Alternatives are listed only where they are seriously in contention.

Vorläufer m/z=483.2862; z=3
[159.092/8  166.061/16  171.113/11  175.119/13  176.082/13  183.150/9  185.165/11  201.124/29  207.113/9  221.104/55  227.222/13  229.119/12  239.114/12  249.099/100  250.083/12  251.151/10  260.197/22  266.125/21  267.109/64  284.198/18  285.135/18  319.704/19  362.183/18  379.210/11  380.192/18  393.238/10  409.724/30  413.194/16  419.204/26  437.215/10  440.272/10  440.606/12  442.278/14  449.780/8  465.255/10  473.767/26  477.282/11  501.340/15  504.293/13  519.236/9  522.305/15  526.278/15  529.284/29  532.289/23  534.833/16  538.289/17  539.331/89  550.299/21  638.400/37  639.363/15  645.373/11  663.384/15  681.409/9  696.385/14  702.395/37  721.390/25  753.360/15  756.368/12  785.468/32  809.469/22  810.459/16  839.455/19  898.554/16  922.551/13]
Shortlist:
1. EHLGLLFHQLLK (confidence 0.99)
Molecular formula: C69H110N18O16 | Calculated monoisotopic mass: 1446.8347 Da | Precursor mass error: +1.4 ppm | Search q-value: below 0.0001 | From protein: Eukaryotic translation initiation factor 4 gamma 1-like isoform X1 (eif4g1b, A0AC58HE06) | Location: 1387-1398 | Measured neutral mass: 1446.837 Da | Order not shown by the fragments: L11-K12
Ions assigned:
[159.092/8(none)  166.061/16(none)  171.113/11(LG internal)  175.119/13(none)  176.082/13(none)  183.150/9(none)  185.165/11(none)  201.124/29(none)  207.113/9(none)  221.104/55(none)  227.222/13(none)  229.119/12(none)  239.114/12(a_2)  249.099/100(b_2-H2O)  250.083/12(none)  251.151/10(HL internal)  260.197/22(y_2)  266.125/21(HQ internal)  267.109/64(b_2)  284.198/18(LGL internal)  285.135/18(FH internal)  319.704/19(y_5^2)  362.183/18(b_3-H2O)  379.210/11(HQL internal)  380.192/18(b_3)  393.238/10(y_6^2)  409.724/30(none)  413.194/16(FHQ internal)  419.204/26(b_4-H2O)  437.215/10(b_4)  440.272/10(y_11^3)  440.606/12(y_11^3+i)  442.278/14(none)  449.780/8(y_7^2)  465.255/10(b_8-H2O^2)  473.767/26(none)  477.282/11(p-H2O^3)  501.340/15(y_4)  504.293/13(none)  519.236/9(none)  522.305/15(a_5)  526.278/15(LFHQ internal)  529.284/29(b_9-H2O^2)  532.289/23(b_5-H2O)  534.833/16(y_9^2)  538.289/17(b_9^2)  539.331/89(none)  550.299/21(b_5)  638.400/37(y_5)  639.363/15(none)  645.373/11(b_6-H2O)  663.384/15(b_6)  681.409/9(none)  696.385/14(none)  702.395/37(none)  721.390/25(none)  753.360/15(none)  756.368/12(none)  785.468/32(y_6)  809.469/22(none)  810.459/16(b_7)  839.455/19(none)  898.554/16(y_7)  922.551/13(none)]

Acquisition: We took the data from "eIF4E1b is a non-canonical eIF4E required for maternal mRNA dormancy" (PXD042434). The sample was sourced from Danio rerio. Enzyme used for proteolysis: trypsin. Fragmentation used: HCD.